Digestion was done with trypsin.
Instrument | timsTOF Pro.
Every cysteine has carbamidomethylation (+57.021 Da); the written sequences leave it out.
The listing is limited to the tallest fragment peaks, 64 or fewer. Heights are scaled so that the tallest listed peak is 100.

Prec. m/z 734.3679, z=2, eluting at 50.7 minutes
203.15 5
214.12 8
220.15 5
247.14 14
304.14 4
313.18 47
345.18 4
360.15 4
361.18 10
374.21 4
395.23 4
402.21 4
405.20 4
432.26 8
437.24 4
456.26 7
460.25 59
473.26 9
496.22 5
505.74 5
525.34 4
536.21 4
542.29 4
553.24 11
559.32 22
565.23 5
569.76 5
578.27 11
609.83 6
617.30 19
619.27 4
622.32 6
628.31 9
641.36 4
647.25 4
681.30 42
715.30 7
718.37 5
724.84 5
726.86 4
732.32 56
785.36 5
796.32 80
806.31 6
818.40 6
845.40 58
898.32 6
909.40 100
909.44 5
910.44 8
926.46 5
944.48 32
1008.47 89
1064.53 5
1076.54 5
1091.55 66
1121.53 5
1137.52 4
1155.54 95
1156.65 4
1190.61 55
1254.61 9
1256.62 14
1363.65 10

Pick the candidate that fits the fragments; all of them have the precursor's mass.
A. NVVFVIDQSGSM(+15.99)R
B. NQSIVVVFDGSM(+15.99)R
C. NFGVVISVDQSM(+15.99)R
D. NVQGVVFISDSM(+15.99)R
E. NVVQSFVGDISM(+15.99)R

Candidate A.

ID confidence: 99%
Annotated peaks:
214.12 → b2
247.14 → int VF
313.18 → b3
345.18 → y3-64
402.21 → y4-64
432.26 → a4
460.25 → b4
496.22 → y9-17^2+
536.21 → y5-17
553.24 → y5
559.32 → b5
569.76 → y10-17^2+
578.27 → y10^2+
617.30 → y6-64
681.30 → y6
732.32 → y7-64
796.32 → y7
845.40 → y8-64
909.40 → y8
944.48 → y9-64
1008.47 → y9
1091.55 → y10-64
1137.52 → y10-18
1155.54 → y10
1190.61 → y11-64
1254.61 → y11